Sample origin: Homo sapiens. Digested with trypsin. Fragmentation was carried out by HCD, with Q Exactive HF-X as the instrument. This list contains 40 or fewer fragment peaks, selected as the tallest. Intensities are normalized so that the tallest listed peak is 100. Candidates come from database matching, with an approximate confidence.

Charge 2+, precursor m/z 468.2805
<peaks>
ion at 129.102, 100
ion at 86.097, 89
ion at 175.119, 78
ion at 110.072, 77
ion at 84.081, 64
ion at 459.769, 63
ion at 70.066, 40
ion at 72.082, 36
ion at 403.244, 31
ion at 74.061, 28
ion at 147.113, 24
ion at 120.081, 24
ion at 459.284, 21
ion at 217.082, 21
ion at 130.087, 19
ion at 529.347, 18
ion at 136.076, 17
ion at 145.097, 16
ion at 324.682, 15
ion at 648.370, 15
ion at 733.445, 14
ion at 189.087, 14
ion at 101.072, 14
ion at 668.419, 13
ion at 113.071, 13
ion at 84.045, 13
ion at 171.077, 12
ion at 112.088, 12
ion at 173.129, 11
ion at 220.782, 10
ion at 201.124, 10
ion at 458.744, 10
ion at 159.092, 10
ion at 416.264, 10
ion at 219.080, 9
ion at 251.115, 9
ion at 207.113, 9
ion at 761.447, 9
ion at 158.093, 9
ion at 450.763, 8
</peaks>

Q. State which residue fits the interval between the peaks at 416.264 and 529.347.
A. For a gap of 113.083, the match is leucine or isoleucine (L/I), with residue mass 113.084.

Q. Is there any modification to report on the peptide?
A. Affirmative: acetylation on the N-terminus.

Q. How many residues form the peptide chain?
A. Length: 7 residues.

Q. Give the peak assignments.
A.
ion	m/z
y1	175.12
y3	416.26
y4	529.35
b2	251.12
b5	648.37
b5²⁺	324.68
b6	761.45
y1-NH3	158.09
y5-NH3	668.42
y6-NH3²⁺	403.24
a6	733.45
prec-H2O²⁺	459.28
prec-NH3²⁺	459.77
immonium Q-NH3	84.05
immonium L/I	86.10
immonium Q	101.07
immonium H	110.07
immonium R-NH3	112.09

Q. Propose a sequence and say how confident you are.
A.
#1 [+42.0106]-AHRLQIR [very strong, 99%]

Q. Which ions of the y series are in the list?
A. y1, y3 and y4.

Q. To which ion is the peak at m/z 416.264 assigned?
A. m/z 416.264 represents y3, namely the last 3 residues (QIR), charge 1+.